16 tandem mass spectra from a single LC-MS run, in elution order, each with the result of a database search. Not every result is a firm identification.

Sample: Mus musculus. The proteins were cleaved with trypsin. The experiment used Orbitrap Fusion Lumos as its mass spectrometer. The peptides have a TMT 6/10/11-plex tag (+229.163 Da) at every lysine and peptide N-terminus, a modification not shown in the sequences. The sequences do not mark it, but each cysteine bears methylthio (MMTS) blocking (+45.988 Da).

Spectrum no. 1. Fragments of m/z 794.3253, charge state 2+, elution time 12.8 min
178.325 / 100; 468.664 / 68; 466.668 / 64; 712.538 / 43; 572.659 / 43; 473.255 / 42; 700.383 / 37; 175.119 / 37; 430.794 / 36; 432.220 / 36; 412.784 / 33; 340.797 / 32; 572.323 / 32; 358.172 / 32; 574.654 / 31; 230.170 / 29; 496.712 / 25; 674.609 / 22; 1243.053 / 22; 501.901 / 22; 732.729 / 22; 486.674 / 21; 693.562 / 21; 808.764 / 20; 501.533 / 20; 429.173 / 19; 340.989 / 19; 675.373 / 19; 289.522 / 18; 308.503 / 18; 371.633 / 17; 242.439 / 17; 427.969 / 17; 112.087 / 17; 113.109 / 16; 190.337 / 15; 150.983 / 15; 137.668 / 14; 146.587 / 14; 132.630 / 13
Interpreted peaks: no assignments
Peptide candidates: unidentified
Observed mass: 1586.636 Da

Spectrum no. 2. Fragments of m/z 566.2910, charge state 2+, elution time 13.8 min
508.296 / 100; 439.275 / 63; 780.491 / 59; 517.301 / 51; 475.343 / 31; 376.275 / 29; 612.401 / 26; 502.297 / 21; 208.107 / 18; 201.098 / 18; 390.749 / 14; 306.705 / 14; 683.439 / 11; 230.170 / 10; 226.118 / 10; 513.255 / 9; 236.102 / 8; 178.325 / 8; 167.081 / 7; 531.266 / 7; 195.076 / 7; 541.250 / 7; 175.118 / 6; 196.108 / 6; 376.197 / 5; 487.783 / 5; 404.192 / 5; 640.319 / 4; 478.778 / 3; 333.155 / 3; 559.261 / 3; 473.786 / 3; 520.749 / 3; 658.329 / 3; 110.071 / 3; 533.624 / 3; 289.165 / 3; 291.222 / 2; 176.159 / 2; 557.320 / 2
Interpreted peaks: no assignments
Peptide candidates: none found
Observed mass: 1130.567 Da

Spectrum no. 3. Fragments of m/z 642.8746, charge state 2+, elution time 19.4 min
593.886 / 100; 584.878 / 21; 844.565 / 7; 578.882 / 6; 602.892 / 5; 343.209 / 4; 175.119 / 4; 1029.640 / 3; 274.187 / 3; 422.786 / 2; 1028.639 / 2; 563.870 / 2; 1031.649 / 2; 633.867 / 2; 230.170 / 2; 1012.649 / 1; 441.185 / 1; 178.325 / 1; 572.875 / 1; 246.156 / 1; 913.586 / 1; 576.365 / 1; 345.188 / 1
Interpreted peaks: y1 at 175.12 | y2 at 274.19 | y3 at 441.19 | b4 at 844.57 | b4++ at 422.79 | y3-H3PO4 at 343.21 | b5-H3PO4 at 913.59 | b6-H3PO4 at 1012.65 | prec-H3PO4++ at 593.89 | prec-H2O++ at 633.87 | whole tag at 230.17
Peptide candidates:
1. KSGLS[+79.9663]VR (confidence 50%)
Observed mass: 1283.735 Da

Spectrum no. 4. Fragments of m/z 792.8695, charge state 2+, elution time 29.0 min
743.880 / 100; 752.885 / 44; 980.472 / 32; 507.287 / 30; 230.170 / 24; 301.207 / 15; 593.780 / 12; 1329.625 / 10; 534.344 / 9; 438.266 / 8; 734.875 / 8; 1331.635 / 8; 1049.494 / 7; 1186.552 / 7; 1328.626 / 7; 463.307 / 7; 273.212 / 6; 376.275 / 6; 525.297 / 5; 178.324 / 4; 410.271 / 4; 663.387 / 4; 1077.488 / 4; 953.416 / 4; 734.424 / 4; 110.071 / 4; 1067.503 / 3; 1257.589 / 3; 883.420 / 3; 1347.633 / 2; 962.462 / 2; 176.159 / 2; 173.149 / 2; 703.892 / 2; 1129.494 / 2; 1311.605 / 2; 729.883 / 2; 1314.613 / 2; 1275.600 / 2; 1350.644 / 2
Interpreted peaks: no assignments
Peptide candidates: no peptide assigned
Observed mass: 1583.724 Da

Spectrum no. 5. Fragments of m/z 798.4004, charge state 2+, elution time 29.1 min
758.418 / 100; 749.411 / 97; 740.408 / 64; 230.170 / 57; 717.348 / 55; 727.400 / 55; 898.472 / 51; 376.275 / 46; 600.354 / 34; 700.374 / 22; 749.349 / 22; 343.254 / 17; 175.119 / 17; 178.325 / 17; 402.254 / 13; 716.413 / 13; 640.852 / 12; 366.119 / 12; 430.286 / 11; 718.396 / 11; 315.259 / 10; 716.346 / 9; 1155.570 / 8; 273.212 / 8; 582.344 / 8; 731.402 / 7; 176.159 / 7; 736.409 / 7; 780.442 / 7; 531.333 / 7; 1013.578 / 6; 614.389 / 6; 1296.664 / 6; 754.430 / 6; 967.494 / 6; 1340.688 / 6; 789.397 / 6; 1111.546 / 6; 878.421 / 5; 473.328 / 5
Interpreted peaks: y1 at 175.12 | y8 at 700.37 | y10 at 898.47 | b1 at 343.25 | b2 at 430.29 | b3 at 531.33 | y11-H3PO4 at 967.49 | y13-H3PO4 at 1155.57 | b4-H3PO4 at 600.35 | b6-H2O at 878.42 | a1 at 315.26 | prec-H3PO4++ at 749.41 | prec-H2O++ at 789.40 | whole tag at 230.17
Peptide candidates:
1. LSTS[+79.9663]PTPGSAAAAR (confidence 75%)
Observed mass: 1594.786 Da

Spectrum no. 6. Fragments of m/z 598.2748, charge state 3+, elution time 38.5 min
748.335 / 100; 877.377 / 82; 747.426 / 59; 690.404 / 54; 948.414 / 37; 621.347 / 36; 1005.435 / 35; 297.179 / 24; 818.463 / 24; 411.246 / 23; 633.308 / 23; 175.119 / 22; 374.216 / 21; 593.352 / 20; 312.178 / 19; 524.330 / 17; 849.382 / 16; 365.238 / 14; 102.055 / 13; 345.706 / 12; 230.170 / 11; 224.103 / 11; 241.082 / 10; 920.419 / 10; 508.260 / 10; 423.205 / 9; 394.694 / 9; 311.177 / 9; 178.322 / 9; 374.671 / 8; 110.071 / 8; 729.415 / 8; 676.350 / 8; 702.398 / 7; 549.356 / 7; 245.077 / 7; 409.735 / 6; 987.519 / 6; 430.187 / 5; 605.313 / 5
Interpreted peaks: no assignments
Peptide candidates: no peptide assigned
Observed mass: 1791.803 Da

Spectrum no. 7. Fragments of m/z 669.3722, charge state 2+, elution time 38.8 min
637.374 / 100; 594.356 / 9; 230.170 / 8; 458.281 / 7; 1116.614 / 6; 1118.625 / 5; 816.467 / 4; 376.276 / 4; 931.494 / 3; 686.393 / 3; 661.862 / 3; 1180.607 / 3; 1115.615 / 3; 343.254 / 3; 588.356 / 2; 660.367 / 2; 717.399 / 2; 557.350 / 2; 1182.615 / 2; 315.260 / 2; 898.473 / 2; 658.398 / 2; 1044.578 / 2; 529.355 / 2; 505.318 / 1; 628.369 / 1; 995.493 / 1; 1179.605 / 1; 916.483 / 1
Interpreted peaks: y1 at 376.28 | y2 at 505.32 | y6 at 995.49 | b1 at 343.25 | b3 at 557.35 | b4 at 686.39 | y3-CH4SO at 588.36 | y4-CH4SO at 717.40 | y6-CH4SO at 931.49 | b6-CH4SO at 898.47 | a1 at 315.26 | a3 at 529.36 | a4 at 658.40 | prec-CH4SO++ at 637.37 | prec-H2O++ at 660.37 | whole tag at 230.17
Peptide candidates:
1. LVDEM[+15.9949]EK (confidence 80%)
Observed mass: 1336.730 Da

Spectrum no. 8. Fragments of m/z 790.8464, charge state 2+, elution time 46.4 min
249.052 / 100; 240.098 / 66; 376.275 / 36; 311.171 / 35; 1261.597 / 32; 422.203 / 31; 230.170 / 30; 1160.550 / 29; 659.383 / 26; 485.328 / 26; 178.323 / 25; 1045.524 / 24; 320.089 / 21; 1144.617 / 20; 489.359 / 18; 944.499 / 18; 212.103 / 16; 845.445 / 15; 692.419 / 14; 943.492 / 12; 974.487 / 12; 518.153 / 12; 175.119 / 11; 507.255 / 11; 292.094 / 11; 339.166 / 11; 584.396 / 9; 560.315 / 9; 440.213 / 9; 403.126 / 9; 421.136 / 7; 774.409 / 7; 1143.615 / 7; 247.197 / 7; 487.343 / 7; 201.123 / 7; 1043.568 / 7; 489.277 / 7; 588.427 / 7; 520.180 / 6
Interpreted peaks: no assignments
Peptide candidates: unknown
Observed mass: 1579.678 Da

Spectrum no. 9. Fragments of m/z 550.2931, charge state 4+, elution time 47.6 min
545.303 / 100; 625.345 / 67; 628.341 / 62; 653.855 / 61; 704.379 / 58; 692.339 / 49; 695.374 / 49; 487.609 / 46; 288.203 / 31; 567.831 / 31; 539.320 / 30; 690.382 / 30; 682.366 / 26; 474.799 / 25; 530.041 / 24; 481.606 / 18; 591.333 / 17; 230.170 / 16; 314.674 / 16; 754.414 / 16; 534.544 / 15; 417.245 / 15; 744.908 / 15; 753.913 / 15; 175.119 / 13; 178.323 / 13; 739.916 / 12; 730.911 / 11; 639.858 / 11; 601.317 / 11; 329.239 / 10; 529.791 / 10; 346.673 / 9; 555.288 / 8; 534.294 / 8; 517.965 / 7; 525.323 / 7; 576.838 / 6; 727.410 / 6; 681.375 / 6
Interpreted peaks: no assignments
Peptide candidates: unidentified
Observed mass: 2197.143 Da

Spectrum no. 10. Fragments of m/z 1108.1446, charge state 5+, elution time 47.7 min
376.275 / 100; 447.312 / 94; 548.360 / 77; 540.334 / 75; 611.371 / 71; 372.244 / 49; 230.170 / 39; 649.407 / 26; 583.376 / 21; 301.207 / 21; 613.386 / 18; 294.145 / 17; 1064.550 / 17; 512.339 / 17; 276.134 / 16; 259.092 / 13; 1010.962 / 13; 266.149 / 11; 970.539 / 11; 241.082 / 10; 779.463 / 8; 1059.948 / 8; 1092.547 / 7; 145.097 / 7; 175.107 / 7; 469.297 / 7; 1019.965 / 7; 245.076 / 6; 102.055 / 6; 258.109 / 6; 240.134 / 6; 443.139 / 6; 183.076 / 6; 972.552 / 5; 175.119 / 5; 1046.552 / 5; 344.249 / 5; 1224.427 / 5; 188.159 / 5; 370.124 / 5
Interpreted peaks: no assignments
Peptide candidates: none found
Observed mass: 5535.687 Da

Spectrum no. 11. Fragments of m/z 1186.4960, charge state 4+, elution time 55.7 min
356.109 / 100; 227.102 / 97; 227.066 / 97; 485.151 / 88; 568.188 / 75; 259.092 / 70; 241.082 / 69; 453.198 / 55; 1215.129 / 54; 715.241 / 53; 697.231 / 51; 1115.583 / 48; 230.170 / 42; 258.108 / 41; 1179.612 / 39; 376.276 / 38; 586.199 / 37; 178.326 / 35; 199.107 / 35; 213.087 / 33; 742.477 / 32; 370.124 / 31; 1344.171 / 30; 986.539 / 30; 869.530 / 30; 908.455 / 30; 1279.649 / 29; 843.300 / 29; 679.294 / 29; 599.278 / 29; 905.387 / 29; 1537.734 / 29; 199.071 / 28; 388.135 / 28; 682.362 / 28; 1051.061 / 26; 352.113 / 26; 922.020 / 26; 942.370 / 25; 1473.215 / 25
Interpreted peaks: no assignments
Peptide candidates: none found
Observed mass: 4741.955 Da

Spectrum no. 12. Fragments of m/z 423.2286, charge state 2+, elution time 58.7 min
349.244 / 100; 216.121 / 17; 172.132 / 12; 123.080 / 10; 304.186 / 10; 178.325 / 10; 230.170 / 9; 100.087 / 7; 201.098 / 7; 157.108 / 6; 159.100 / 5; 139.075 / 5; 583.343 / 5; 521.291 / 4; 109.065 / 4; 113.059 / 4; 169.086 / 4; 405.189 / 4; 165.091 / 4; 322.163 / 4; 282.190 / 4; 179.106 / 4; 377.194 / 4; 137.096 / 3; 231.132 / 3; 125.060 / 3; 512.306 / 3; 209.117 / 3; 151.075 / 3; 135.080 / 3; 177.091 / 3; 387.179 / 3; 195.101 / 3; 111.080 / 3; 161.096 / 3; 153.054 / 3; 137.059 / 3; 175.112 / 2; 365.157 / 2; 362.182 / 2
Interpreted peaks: no assignments
Peptide candidates: unknown
Observed mass: 844.443 Da

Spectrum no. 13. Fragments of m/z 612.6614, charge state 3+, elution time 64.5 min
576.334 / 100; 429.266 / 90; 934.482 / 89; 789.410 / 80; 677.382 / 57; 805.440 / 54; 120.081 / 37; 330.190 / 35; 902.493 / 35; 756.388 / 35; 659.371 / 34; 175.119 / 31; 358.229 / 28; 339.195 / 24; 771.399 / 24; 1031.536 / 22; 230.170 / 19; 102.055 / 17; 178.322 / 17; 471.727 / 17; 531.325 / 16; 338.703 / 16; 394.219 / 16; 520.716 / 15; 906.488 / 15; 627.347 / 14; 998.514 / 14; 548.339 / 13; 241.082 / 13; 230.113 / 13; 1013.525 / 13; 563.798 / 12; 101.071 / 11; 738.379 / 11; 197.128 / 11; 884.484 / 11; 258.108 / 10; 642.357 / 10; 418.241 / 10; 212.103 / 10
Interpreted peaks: y1 at 175.12 | y6++ at 338.70 | y7 at 805.44 | y8 at 934.48 | b5 at 789.41 | b6 at 902.49 | b7 at 1031.54 | y6-NH3 at 659.37 | y6-NH3++ at 330.19 | y7-H2O++ at 394.22 | b5-H2O at 771.40 | b6-H2O at 884.48 | b7-H2O at 1013.53 | Q immonium at 101.07 | E immonium at 102.06 | whole tag at 230.17
Peptide candidates:
1. LQGM[+15.9949]NLEETSVLTR (confidence 60%)
Observed mass: 1834.962 Da

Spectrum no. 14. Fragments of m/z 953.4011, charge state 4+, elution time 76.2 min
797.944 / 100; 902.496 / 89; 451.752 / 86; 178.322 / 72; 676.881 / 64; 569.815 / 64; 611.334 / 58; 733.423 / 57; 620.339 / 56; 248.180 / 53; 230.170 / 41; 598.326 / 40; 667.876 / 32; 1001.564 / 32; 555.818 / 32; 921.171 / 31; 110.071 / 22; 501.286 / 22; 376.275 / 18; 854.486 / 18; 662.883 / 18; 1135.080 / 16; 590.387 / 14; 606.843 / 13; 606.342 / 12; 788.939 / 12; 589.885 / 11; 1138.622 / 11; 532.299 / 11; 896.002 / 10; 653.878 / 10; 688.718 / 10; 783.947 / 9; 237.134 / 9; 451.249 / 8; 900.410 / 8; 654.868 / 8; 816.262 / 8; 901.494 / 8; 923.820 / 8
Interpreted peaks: no assignments
Peptide candidates: no peptide assigned
Observed mass: 3809.575 Da

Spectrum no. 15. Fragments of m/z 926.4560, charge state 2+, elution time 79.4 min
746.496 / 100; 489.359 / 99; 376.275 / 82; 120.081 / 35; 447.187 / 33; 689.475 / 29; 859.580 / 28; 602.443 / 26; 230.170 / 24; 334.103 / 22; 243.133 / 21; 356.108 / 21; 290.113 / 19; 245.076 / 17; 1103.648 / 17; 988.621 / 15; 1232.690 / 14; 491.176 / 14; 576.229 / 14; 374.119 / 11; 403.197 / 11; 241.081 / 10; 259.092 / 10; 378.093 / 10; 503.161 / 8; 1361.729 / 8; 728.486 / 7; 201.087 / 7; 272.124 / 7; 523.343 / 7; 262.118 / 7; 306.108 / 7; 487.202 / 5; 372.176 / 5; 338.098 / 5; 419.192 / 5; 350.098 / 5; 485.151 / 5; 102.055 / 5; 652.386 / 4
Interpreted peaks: no assignments
Peptide candidates: no reliable match
Observed mass: 1850.897 Da

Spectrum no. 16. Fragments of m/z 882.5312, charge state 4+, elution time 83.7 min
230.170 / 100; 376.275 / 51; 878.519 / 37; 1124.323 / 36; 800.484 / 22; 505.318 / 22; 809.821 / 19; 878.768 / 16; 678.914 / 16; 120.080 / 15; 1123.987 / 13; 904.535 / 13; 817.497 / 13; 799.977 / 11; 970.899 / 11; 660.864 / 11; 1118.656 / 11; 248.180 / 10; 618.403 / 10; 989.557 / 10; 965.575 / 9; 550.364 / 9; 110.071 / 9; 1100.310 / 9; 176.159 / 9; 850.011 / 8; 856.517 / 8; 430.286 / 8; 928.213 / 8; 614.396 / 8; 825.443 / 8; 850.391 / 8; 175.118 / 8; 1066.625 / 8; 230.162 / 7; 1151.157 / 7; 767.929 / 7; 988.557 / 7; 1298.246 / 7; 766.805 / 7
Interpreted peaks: y1 at 376.28 | y2 at 505.32 | y3 at 618.40 | y5 at 817.50 | y7 at 988.56 | b2 at 430.29 | b6++ at 550.36 | b7++ at 614.40 | b8++ at 678.91 | b10++ at 799.98 | whole tag at 230.17
Peptide candidates:
1. TVQALKQEIEVLKEEIGNAQLEK (confidence 90%)
Error: +4.6 ppm; Bond coverage: 10 of 22; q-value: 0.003; Protein's organism: Mus musculus; Observed mass: 3526.096 Da; Order not fixed by the main ion series: T1-V2, Q3-K6, I9-E10, V11-I16, G17-N18, A19-Q20